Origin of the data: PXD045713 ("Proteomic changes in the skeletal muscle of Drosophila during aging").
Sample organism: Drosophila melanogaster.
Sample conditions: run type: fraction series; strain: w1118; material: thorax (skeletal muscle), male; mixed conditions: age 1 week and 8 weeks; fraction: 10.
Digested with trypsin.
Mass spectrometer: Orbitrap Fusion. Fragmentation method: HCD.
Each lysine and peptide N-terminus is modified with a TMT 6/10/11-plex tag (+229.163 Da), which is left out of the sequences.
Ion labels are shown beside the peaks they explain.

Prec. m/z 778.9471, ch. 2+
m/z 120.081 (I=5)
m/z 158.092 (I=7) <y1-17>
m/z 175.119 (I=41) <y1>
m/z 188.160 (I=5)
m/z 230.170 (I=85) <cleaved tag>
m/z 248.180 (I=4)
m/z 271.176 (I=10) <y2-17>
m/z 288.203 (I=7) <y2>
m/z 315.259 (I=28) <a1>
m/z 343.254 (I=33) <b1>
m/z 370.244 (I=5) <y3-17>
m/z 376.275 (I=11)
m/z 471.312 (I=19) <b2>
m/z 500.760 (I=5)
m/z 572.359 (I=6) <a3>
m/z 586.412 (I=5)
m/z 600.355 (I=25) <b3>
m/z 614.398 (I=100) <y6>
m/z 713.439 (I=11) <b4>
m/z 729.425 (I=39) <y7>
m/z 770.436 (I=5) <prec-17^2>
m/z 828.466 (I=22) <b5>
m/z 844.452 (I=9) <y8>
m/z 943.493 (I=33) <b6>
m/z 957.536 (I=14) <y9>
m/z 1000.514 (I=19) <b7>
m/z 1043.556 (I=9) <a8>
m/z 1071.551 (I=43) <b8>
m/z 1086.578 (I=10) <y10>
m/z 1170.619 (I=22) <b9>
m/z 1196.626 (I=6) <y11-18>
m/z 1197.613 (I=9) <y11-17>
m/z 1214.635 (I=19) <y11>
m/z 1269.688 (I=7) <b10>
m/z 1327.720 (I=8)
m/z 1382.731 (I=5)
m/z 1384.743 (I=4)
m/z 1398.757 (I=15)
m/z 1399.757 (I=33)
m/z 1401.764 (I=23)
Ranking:
1. IQELDDGAVVLR: confident
Formula: C65[13C]4H118N17[15N]O22; Calculated monoisotopic mass: 1555.8773 Da; Error: +1.5 ppm; Matched intensity: 84%; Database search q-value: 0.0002; Measured neutral mass: 1555.880 Da; Residues whose order the peaks leave open: none